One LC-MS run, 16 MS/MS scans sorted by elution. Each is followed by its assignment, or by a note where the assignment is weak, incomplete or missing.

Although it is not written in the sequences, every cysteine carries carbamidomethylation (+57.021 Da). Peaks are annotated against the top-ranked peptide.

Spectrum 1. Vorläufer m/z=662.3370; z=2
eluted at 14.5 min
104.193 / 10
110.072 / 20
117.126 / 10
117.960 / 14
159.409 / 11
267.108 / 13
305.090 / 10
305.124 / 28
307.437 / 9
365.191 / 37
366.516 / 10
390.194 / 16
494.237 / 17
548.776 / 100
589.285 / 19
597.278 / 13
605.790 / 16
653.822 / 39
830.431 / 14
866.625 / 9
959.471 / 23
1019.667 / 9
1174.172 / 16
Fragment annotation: 390.19 is y3 | 589.29 is y5 | 830.43 is y7 | 959.47 is y8 | 548.78 is y9²⁺ | 605.79 is y10²⁺ | 365.19 is b3 | 494.24 is b4 | 597.28 is y10-NH3²⁺ | 653.82 is parent-NH3²⁺ | 267.11 is int(HE) | 110.07 is immonium H
Possible peptides:
- INHELQAQNEK | 0.95
Chemical formula: C55H90N18O20 | Intensity explained: 70% | Cleavages seen: 6 of 10 | Protein match: AAA+ ATPase domain-containing protein (PSYICH_LOCUS3124, A0A9P0G9P2) | Organism: Psylliodes chrysocephalus

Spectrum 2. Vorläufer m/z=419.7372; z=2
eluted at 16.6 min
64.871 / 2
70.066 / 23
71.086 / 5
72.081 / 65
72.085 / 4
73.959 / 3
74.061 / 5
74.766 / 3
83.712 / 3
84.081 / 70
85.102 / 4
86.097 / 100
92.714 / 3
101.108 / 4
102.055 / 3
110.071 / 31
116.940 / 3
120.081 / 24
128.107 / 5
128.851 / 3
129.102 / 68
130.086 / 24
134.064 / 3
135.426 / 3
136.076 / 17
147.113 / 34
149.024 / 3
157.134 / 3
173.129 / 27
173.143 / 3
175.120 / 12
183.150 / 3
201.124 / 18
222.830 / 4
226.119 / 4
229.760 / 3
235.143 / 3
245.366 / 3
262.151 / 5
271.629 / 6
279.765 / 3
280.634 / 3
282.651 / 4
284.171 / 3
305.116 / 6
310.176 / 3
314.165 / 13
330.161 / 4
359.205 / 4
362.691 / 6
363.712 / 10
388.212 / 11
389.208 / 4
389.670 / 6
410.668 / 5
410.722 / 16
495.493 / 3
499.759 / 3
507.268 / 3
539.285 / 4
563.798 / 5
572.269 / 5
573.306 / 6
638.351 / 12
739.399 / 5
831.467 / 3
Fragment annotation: 147.11 is y1 | 310.18 is y2 | 539.29 is y4 | 638.35 is y5 | 739.40 is y6 | 201.12 is b2 | 129.10 is y1-H2O | 130.09 is y1-NH3 | 173.13 is a2 | 72.08 is immonium V | 74.06 is immonium T | 84.08 is immonium K-NH3 | 101.11 is immonium K | 136.08 is immonium Y
Possible peptides:
- VTVTQYK | 0.75

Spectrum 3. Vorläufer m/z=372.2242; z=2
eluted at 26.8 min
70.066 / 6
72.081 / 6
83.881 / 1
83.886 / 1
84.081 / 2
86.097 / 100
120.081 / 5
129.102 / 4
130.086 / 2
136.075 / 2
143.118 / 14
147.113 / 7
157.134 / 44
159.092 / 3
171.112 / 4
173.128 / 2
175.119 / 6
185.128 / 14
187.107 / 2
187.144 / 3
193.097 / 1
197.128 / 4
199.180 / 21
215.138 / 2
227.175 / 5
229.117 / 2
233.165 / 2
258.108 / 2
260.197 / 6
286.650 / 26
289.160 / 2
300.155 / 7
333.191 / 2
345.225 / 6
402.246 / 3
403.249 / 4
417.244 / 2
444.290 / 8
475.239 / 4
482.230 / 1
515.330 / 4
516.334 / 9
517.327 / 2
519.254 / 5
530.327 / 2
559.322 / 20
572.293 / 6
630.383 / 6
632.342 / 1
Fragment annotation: nothing assigned
Possible peptides: unknown

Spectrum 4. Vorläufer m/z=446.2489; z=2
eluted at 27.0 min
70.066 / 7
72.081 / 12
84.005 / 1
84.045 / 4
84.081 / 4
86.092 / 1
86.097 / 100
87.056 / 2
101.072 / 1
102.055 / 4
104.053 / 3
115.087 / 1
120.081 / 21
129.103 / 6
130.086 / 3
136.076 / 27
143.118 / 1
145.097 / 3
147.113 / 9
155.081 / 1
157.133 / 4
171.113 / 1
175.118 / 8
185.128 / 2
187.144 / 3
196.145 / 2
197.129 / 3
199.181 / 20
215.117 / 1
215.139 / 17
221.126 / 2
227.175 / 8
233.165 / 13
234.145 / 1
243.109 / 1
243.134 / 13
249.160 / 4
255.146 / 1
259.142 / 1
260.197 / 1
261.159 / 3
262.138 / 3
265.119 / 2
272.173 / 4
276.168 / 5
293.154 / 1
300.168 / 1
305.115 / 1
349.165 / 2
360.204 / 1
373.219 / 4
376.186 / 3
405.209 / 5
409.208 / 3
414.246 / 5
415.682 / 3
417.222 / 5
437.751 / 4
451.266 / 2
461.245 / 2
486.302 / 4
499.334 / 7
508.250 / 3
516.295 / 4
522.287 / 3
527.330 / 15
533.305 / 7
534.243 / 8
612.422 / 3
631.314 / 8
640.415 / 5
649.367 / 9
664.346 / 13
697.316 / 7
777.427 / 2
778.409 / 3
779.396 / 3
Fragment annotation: 175.12 is y1 | 272.17 is y2 | 373.22 is y3 | 486.30 is y4 | 649.37 is y5 | 778.41 is y6 | 243.13 is b2 | 255.15 is y2-NH3 | 215.14 is a2 | 70.07 is immonium P | 84.05 is immonium E-H2O | 86.10 is immonium L/I | 102.06 is immonium E | 136.08 is immonium Y
Possible peptides:
- LEYLTPR | 0.80
- ELYLPTR | 0.15
More than one sequence is compatible with the scan.

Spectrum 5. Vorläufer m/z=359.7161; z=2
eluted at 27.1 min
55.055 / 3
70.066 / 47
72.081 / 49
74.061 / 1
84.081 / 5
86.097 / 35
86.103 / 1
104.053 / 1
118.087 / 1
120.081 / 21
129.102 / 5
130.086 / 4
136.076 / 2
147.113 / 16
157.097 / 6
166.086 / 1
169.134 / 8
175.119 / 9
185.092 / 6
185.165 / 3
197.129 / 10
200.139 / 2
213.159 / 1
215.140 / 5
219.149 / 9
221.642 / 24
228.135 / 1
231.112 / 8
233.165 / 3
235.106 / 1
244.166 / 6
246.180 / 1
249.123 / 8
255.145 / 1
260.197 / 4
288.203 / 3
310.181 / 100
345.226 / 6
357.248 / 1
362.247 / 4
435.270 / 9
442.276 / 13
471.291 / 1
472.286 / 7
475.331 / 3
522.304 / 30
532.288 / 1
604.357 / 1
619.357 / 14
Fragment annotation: nothing assigned
Possible peptides: unknown

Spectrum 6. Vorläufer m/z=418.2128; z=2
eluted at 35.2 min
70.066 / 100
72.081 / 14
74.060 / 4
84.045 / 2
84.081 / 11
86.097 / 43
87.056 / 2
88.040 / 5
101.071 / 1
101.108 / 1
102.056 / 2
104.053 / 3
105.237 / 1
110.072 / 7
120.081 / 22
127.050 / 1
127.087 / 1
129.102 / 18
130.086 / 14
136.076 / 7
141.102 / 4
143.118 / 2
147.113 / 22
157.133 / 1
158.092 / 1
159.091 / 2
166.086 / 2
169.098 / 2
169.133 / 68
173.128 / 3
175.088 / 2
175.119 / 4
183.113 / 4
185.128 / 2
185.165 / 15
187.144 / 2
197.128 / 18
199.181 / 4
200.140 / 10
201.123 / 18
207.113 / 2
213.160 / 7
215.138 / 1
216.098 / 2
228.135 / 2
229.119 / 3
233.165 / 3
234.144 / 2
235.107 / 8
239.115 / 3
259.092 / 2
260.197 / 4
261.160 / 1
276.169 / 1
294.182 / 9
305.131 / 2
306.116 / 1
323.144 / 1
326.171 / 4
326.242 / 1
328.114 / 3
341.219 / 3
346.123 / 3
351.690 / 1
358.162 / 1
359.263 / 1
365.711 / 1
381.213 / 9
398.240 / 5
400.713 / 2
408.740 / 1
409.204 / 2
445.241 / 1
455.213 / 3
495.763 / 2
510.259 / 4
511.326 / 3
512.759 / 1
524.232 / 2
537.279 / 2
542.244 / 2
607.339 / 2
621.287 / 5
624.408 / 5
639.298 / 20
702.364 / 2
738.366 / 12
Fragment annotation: nothing assigned
Possible peptides: none found
Part of the spectrum fits: LVILGPPK [z=2] - 147.11 is y1 | 213.16 is b2 | 326.24 is b3 | 341.22 is y3 | 398.24 is y4 | 511.33 is y5 | 624.41 is y6

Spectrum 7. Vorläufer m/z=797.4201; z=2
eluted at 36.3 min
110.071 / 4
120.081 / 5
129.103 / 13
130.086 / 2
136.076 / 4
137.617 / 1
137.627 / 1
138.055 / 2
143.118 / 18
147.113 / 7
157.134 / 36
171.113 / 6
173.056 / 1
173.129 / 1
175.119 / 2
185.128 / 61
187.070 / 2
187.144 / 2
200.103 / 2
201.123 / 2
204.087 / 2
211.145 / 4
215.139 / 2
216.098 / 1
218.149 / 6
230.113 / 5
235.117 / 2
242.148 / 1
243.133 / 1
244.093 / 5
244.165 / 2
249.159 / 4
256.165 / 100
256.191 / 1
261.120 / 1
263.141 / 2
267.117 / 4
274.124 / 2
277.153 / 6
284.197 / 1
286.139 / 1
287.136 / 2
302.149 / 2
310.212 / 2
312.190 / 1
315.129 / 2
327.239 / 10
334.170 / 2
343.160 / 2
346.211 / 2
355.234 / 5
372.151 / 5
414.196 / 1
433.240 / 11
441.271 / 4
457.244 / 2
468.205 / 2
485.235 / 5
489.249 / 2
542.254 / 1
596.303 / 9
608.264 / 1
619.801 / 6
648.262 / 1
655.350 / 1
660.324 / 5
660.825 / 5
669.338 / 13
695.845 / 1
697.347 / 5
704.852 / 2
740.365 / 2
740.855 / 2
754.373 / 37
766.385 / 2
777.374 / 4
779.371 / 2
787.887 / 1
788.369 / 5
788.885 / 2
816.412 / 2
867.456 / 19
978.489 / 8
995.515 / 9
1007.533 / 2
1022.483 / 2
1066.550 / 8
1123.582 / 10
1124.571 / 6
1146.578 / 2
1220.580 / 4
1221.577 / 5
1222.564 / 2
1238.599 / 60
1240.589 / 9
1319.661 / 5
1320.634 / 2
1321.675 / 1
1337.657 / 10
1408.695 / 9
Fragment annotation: nothing assigned
Possible peptides: unassigned

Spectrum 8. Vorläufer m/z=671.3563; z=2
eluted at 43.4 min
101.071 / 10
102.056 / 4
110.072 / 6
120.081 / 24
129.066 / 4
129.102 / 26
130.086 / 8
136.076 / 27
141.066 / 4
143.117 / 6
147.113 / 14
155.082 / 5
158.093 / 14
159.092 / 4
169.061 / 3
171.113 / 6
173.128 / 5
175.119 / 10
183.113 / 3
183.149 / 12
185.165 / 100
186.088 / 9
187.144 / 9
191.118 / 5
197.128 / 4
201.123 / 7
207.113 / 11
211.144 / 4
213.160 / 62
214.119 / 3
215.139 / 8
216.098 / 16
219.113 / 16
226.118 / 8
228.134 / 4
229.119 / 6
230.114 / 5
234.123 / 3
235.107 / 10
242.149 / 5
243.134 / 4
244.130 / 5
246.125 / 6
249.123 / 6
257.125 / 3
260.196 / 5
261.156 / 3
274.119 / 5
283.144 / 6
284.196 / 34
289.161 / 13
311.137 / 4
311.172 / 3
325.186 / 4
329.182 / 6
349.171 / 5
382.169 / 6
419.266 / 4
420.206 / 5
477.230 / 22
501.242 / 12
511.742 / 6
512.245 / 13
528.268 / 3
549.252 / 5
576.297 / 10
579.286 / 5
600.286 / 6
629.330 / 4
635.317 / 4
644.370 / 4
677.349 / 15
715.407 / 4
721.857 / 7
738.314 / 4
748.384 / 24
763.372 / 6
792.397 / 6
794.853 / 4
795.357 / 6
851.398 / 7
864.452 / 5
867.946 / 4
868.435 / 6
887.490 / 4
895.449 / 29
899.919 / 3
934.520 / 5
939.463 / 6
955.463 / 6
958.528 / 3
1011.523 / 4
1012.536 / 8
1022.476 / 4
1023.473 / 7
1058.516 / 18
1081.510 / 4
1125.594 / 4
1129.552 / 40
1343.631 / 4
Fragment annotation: nothing assigned
Possible peptides: unassigned

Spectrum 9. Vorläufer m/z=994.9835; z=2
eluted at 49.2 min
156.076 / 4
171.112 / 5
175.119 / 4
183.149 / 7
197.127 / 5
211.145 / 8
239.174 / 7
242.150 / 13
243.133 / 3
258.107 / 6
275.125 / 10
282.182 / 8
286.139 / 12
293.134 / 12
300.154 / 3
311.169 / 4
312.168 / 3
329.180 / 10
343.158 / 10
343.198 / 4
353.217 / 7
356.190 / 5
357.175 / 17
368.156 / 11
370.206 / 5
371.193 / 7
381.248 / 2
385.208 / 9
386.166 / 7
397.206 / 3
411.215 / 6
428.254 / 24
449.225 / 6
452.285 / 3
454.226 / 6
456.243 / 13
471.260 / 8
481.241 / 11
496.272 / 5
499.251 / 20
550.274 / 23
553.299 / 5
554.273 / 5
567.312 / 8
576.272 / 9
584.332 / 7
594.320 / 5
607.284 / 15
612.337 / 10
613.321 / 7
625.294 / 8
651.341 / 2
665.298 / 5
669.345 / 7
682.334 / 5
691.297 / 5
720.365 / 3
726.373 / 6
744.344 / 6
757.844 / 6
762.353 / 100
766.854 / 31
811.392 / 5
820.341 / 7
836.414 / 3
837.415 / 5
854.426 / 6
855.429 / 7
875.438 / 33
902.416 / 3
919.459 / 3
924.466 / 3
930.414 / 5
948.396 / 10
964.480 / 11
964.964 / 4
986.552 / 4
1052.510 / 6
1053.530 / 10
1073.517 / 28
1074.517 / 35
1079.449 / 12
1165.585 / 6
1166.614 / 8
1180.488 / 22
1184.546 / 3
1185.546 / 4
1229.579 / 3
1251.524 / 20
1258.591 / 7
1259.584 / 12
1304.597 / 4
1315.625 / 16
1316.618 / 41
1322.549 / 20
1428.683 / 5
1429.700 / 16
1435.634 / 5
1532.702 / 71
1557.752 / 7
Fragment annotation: nothing assigned
Possible peptides: no confident match

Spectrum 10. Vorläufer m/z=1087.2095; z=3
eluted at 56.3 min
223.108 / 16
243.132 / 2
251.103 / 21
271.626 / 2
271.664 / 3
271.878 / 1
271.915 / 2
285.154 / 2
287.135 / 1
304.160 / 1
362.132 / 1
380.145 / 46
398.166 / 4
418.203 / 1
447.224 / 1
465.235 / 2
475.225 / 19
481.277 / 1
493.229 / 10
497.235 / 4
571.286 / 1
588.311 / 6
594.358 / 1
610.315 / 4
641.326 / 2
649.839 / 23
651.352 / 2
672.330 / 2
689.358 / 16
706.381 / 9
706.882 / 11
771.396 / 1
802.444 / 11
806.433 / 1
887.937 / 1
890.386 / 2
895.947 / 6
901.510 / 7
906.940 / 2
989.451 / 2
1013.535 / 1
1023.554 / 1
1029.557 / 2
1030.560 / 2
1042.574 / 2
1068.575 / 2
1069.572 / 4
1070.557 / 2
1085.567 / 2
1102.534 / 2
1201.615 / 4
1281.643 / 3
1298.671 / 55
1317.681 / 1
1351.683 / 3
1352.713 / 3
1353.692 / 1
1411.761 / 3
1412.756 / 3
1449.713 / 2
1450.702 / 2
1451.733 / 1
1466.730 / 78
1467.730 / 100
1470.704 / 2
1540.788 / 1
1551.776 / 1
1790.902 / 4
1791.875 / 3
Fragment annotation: nothing assigned
Possible peptides: unidentified

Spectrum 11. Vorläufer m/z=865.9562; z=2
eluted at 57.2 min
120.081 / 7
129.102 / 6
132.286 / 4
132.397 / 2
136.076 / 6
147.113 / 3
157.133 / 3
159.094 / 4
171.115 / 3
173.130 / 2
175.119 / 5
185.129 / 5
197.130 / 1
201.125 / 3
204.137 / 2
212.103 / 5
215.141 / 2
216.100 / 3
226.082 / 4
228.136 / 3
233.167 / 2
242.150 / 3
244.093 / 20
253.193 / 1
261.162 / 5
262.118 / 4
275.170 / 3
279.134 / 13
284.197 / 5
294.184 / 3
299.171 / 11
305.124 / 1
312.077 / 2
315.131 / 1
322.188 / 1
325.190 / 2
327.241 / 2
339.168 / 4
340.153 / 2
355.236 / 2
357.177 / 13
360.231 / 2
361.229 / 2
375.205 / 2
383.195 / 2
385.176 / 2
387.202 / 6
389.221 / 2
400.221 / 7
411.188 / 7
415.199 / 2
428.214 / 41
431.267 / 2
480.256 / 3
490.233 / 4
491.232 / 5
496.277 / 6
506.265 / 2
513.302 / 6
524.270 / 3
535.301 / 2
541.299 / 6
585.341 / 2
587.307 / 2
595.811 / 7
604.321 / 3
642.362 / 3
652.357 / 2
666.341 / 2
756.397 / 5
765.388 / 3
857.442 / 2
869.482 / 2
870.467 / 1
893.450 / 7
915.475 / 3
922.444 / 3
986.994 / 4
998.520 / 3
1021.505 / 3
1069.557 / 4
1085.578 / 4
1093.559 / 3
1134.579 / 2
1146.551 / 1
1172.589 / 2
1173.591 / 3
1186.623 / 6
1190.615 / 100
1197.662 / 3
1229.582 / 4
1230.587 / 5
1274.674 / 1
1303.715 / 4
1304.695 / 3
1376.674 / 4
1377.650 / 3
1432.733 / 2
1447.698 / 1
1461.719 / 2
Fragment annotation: 175.12 is y1 | 322.19 is y2 | 535.30 is y4 | 765.39 is y6 | 893.45 is y7 | 1093.56 is y9 | 1190.62 is y10 | 595.81 is y10²⁺ | 1303.72 is y11 | 652.36 is y11²⁺ | 1432.73 is y12 | 185.13 is b2 | 299.17 is b3 | 428.21 is b4 | 541.30 is b5 | 1172.59 is y10-H2O | 1173.59 is y10-NH3 | 587.31 is y10-NH3²⁺ | 411.19 is b4-NH3 | 524.27 is b5-NH3 | 157.13 is a2 | 400.22 is a4 | 513.30 is a5 | 857.44 is parent-NH3²⁺ | 173.13 is int(SI-CO) | 201.13 is int(SI) | 216.10 is int(NE-CO) | 226.08 is int(NE-H2O) | 228.14 is int(LN) | 242.15 is int(IQ) | 244.09 is int(NE) | 339.17 is int(LNE-H2O) | 357.18 is int(LNE) | 490.23 is int(ENVF) | 120.08 is immonium F
Possible peptides:
- ALNEIPSIQTENVFR | 0.99
Chemical formula: C76H123N21O25 | Intensity explained: 60% | Cleavages seen: 10 of 14 | Protein match: ADP-ribosylhydrolase ARH3 (PSYICH_LOCUS11639, A0A9P0GF14) | Organism: Psylliodes chrysocephalus

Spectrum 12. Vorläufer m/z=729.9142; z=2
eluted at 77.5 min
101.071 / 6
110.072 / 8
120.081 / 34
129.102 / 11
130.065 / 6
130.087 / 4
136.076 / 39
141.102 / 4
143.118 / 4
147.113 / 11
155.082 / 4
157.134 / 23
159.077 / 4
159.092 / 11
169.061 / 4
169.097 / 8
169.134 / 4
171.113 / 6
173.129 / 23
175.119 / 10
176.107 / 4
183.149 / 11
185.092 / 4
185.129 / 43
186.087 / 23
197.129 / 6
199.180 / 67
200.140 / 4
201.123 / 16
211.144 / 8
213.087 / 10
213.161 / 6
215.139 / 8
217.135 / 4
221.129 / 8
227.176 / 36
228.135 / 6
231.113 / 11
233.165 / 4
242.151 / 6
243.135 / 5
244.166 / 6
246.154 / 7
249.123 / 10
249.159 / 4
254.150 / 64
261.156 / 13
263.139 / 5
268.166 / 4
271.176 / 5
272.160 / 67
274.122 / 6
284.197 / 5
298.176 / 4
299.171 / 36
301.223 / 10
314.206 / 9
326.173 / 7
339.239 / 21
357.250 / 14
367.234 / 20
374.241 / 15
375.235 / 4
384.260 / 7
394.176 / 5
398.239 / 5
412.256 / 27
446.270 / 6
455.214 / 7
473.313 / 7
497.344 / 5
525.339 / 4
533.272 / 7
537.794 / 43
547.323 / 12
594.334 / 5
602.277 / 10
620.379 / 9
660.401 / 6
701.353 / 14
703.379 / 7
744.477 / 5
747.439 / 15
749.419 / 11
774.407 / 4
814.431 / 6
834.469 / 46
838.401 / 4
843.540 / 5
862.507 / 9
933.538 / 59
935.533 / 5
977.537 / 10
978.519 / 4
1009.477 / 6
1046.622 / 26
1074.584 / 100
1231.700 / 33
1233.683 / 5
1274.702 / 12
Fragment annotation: nothing assigned
Possible peptides: no confident match

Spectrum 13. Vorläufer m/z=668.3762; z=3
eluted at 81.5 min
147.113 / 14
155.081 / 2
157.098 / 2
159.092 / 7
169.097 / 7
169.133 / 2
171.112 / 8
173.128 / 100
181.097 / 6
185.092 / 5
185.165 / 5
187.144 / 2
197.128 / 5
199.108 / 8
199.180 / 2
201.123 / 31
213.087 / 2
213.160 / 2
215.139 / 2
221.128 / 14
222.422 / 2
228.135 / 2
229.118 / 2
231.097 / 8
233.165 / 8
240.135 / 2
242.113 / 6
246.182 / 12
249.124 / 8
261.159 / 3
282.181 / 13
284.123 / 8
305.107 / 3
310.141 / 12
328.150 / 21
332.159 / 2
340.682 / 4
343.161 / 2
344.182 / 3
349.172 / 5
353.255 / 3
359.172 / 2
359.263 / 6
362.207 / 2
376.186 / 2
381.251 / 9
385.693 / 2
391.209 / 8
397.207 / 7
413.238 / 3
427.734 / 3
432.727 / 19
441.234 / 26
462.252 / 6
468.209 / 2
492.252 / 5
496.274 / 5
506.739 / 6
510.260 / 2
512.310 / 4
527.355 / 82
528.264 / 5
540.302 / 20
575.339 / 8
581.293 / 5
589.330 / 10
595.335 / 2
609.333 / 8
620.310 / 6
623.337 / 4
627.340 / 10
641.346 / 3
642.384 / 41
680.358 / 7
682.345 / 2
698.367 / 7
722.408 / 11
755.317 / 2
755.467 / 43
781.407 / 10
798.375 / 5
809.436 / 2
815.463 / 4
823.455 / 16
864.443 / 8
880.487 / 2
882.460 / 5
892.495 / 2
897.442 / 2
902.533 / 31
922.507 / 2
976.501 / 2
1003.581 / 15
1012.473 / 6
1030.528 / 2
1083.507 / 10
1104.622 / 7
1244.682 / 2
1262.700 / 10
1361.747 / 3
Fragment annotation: nothing assigned
Possible peptides: not identified
Part of the spectrum fits: FGEVHEVVDAVTFLLSDK [z=3] - 147.11 is y1 | 349.17 is y3 | 575.34 is y5 | 722.41 is y6 | 798.38 is b7 | 823.46 is y7 | 897.44 is b8 | 1012.47 is b9 | 1083.51 is b10

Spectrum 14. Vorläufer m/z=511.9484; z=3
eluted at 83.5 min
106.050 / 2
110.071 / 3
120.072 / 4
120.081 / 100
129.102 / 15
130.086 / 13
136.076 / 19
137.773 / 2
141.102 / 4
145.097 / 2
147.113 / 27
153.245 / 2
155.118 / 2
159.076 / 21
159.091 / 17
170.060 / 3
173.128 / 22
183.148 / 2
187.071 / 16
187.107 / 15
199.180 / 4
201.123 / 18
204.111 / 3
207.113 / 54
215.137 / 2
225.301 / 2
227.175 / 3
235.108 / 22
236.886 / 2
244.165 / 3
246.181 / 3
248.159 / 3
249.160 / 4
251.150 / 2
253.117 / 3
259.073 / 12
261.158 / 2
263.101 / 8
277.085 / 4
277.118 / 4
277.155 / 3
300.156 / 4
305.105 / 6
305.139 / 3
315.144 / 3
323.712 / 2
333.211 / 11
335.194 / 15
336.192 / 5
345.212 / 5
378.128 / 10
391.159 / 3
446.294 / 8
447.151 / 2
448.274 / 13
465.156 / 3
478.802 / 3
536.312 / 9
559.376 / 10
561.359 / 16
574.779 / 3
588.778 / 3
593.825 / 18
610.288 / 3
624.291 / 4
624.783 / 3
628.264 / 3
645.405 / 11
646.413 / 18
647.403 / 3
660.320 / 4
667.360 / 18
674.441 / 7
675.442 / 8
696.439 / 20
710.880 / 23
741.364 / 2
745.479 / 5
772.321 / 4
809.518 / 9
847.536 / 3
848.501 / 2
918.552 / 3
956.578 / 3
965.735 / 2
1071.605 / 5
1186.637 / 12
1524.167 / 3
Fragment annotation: nothing assigned
Possible peptides: no confident match

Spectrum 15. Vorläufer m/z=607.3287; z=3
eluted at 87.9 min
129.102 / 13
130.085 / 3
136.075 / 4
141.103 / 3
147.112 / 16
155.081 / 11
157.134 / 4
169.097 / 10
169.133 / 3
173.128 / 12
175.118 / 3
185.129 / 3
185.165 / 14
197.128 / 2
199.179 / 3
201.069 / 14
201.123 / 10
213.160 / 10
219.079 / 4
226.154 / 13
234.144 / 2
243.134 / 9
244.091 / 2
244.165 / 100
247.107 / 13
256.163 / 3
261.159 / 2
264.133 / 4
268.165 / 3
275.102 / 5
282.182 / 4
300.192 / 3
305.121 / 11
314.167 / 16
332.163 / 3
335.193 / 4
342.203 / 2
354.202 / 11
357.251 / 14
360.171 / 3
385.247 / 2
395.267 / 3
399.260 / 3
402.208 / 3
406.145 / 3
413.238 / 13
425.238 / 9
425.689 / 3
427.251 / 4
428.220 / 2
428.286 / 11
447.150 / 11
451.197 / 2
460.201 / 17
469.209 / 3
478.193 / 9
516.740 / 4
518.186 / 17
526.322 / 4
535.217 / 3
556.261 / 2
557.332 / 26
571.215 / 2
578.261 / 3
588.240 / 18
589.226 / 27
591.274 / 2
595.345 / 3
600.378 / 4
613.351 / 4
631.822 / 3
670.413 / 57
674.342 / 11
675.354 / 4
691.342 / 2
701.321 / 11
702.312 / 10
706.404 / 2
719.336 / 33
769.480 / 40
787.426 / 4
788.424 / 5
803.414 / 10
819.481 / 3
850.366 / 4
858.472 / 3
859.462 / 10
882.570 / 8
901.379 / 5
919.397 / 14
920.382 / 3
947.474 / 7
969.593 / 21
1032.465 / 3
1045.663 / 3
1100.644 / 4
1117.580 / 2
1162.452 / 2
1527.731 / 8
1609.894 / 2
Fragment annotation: nothing assigned
Possible peptides: unassigned

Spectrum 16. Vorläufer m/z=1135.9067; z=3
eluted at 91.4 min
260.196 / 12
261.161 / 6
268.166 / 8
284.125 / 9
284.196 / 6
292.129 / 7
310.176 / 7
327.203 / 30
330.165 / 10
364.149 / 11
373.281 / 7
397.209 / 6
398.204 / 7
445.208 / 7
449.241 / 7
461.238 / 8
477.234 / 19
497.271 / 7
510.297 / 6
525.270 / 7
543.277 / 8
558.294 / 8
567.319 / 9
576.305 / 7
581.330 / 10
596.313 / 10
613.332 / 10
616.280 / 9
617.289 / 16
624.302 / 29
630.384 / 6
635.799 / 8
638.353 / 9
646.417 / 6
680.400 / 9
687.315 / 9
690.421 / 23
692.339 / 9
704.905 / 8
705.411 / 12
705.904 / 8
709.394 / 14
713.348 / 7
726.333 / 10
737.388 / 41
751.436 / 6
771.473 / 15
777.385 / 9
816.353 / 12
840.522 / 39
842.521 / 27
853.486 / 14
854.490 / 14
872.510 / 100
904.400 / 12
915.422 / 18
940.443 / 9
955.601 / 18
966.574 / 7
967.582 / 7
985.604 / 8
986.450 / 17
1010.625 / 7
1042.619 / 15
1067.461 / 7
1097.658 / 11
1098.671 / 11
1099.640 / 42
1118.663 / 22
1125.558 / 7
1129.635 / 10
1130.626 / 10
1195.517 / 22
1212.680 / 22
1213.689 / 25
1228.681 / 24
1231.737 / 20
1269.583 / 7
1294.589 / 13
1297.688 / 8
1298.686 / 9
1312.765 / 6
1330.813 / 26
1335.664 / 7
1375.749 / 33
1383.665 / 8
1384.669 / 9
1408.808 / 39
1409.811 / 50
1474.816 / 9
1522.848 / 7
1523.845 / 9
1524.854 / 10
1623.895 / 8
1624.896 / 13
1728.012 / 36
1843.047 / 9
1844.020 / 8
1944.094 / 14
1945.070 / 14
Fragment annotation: 260.20 is y2 | 373.28 is y3 | 646.42 is y6 | 872.51 is y8 | 985.60 is y9 | 1042.62 is y10 | 1099.64 is y11 | 1228.68 is y12 | 1375.75 is y13 | 1474.82 is y14 | 261.16 is b2 | 461.24 is b4 | 624.30 is b5 | 737.39 is b6 | 1125.56 is b9 | 854.49 is y8-H2O | 967.58 is y9-H2O | 1335.66 is b11-H2O | 709.39 is a6 | 268.17 is int(GIP) | 364.15 is int(AEY) | 397.21 is int(GIPE) | 477.23 is int(LAEY)
Possible peptides:
- FLAEYIPQYLDSEAYQVFEGGIPETTALLK | 0.99
Chemical formula: C160H237N33O49 | Intensity explained: 31% | Cleavages seen: 15 of 29 | Protein match: Aldehyde dehydrogenase (PSYICH_LOCUS2179, A0A9P0CL74) | Organism: Psylliodes chrysocephalus

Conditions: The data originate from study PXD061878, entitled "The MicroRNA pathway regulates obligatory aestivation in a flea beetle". Sample organism: Psylliodes chrysocephalus. Conditions of this sample: material: whole body, adult females (pool of 4). The proteins were cleaved with trypsin. Fragmentation by HCD; spectra measured on Q Exactive.